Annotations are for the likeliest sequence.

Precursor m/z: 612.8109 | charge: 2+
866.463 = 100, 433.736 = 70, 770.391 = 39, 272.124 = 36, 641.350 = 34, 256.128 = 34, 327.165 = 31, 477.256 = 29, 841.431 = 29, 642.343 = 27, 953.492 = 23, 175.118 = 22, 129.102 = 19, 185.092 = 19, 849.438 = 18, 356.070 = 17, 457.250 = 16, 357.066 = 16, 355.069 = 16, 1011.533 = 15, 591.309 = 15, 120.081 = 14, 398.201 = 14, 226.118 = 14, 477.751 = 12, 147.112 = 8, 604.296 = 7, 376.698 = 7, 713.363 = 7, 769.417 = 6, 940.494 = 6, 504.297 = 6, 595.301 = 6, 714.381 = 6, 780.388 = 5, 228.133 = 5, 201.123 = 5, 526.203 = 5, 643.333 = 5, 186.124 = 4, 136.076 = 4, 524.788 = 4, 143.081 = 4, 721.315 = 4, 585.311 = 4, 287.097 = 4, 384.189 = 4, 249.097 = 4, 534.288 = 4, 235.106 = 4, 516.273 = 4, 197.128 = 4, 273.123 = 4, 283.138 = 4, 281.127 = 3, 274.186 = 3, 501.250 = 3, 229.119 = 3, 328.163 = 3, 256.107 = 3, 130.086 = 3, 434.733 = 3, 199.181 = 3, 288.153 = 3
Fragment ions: y1 +R = 175.118 | y2 +V = 274.186 | y4 +MV = 504.297 | y5 +H = 641.350 | y6 +Q = 769.417 | y7 +P = 866.463 | y7^2 = 433.736 | y8 +S = 953.492 | y8^2 = 477.256 | b2 +(+43.01)-DL = 272.124 | b6 = 721.315 | y6-17^2 = 376.698 | y7-17 = 849.438 | y9-18^2 = 524.788 | parent-17^2 = 604.296 | int. SP = 185.092 | int. LS = 201.123 | int. PQ = 226.118
Proposed peptide: (+43.01)-DLSPQHMVVR
Confidence: confident
Error: -0.7 ppm | Protein match: Histidine--tRNA ligase, mitochondrial (HARS2, P49590) | Position in protein: 65-74 | Organism: Homo sapiens

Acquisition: The sample comes from Homo sapiens. Recorded for this sample: run type: fraction series; strain: HEK293; material: cells; fraction: 08. Digestion: trypsin. Spectra were acquired by HCD fragmentation.